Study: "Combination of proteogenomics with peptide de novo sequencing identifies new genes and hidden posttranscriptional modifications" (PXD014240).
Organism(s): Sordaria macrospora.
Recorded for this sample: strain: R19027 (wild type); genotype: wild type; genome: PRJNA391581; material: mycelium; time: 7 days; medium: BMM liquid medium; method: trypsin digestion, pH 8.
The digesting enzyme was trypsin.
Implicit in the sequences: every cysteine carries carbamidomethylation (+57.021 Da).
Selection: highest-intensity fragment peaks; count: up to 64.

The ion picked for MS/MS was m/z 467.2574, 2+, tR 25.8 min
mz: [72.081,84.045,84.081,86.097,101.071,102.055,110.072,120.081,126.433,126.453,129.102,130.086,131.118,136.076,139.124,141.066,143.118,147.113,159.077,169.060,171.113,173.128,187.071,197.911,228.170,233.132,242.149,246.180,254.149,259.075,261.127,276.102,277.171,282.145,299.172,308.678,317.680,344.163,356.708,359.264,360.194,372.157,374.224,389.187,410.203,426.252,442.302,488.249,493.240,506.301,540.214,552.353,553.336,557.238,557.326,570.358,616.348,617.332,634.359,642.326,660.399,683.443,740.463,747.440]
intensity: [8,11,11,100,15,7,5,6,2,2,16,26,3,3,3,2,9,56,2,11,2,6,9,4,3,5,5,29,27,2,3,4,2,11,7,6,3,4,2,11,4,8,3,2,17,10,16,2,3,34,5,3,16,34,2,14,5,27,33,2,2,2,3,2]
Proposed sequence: EGIQM(+15.99)IVK - firm, 99%
Monoisotopic mass: 932.5001 Da | Matched intensity: 81% | Backbone bonds with an ion: 6 of 7
Fragment annotation:
m/z 72.081: immonium V
m/z 84.045: immonium E-H2O
m/z 84.081: immonium K-NH3
m/z 86.097: immonium L/I
m/z 101.071: immonium Q
m/z 102.055: a1
m/z 129.102: y1-H2O
m/z 130.086: y1-NH3
m/z 143.118: internal GI-CO
m/z 147.113: y1
m/z 159.077: a2
m/z 169.060: b2-H2O
m/z 171.113: internal GI
m/z 187.071: b2
m/z 228.170: y2-H2O
m/z 233.132: internal M(+15.99)I-CO
m/z 242.149: internal IQ
m/z 246.180: y2
m/z 261.127: internal M(+15.99)I
m/z 276.102: internal QM(+15.99)
m/z 282.145: b3-H2O
m/z 299.172: internal GIQ
m/z 317.680: y5 2+
m/z 359.264: y3
m/z 360.194: internal M(+15.99)IV
m/z 374.224: y6 2+
m/z 389.187: internal IQM(+15.99)
m/z 410.203: b4-H2O
m/z 442.302: y4-CH4SO
m/z 488.249: internal QM(+15.99)IV
m/z 506.301: y4
m/z 557.238: b5-H2O
m/z 570.358: y5-CH4SO
m/z 617.332: y5-NH3
m/z 634.359: y5
m/z 683.443: y6-CH4SO
m/z 740.463: y7-CH4SO
m/z 747.440: y6